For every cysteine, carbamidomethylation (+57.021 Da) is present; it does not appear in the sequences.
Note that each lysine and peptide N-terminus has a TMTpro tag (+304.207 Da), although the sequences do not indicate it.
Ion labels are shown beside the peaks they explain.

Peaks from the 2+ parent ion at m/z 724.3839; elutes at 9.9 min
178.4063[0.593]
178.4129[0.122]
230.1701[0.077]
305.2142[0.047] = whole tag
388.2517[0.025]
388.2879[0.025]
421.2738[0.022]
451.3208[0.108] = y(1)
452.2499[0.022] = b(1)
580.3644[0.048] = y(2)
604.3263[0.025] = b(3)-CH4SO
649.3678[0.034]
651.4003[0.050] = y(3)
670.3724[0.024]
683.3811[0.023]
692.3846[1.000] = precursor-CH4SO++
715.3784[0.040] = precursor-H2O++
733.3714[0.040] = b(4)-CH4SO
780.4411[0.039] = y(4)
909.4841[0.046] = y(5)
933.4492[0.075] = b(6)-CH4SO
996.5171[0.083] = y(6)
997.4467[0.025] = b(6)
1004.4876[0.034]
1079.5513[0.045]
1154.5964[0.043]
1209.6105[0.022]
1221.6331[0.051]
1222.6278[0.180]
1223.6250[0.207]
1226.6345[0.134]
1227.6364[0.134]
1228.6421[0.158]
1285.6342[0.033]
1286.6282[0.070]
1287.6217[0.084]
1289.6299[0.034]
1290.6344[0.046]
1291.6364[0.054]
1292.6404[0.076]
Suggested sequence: M[+15.9949]SEEAEK, 0.90
Chemical formula: C48[13C]14H104N10[15N]4O22S
Monoisotopic mass: 1446.7521 Da
Error: +0.8 ppm
Explained intensity: 41%
Bonds covered: 6 of 6
Observed mass: 1446.753 Da
Residues whose order the peaks leave open: none

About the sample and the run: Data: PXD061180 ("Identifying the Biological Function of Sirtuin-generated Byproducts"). Source species: Homo sapiens. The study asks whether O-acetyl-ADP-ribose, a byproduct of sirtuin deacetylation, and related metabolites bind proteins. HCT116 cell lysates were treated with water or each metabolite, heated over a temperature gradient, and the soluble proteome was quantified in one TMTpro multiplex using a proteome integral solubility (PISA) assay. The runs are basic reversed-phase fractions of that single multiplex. Recorded for this sample: strain: HCT116; material: cell lysate; extract: soluble fraction after 48-58 °C heat gradient; multiplexed treatments: water control, O-acetyl-ADP-ribose, ADP-ribose, nicotinamide, NAD, AMP (1 mM each). The proteins were cleaved with trypsin. Spectra were recorded on Orbitrap Fusion Lumos using HCD fragmentation.